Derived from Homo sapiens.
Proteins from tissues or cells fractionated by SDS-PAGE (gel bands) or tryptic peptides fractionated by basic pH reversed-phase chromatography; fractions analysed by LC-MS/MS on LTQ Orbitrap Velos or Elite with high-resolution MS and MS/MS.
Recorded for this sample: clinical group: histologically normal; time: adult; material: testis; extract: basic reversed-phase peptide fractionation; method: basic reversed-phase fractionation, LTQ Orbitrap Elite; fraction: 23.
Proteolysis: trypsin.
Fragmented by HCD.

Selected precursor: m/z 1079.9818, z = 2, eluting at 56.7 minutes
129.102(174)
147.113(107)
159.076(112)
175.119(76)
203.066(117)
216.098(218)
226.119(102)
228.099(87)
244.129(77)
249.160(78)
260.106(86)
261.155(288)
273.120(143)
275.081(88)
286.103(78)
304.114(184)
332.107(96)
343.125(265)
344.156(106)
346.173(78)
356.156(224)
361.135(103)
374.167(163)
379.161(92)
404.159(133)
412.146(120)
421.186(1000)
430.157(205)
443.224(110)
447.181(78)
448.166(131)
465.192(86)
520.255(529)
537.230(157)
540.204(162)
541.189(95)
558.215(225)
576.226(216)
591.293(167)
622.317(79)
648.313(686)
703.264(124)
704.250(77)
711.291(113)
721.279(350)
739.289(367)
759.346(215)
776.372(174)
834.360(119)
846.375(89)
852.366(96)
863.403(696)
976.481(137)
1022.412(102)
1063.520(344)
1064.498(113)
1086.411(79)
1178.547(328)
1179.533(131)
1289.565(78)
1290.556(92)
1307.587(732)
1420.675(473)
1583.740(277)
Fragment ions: 147.113: y1 +K | 261.155: y2 +N | 421.186: y3 +C[Carbamidomethyl] | 520.255: y4 +V | 591.293: y5 +A | 648.313: y6 +G | 776.372: y7 +Q | 863.403: y8 +S | 976.481: y9 +I | 1063.520: y10 +S | 1178.547: y11 +D | 1307.587: y12 +E | 1420.675: y13 +I | 1583.740: y14 +Y | 203.066: b2 +SD | 304.114: b3 +T | 361.135: b4 +G | 448.166: b5 +S | 576.226: b6 +Q | 739.289: b7 +Y | 852.366: b8 +I | 129.102: y1-H2O | 244.129: y2-NH3 | 404.159: y3-NH3 | 759.346: y7-NH3 | 846.375: y8-NH3 | 1290.556: y12-NH3 | 286.103: b3-H2O | 343.125: b4-H2O | 430.157: b5-H2O | 558.215: b6-H2O | 721.279: b7-H2O | 834.360: b8-H2O | 711.291: a7 | 159.076: int TG | 216.098: int SQ | 260.106: int VC[Carbamidomethyl] | 273.120: int GSQ | 275.081: int C[Carbamidomethyl]N | 332.107: int EDS | 344.156: int SQGA | 374.167: int TGSQ | 379.161: int SQY
First choice: SDTGSQYIEDSISQGAVC[Carbamidomethyl]NK (confident, 99%)
Mods: carbamidomethylation on C18
Formula: C87H139N25O37S
Precursor mass error: +0.3 ppm
Bonds covered: 18 of 19
Source protein: Lysophosphatidic acid receptor 3 (LPAR3, Q9UBY5)
Protein positions: 331-350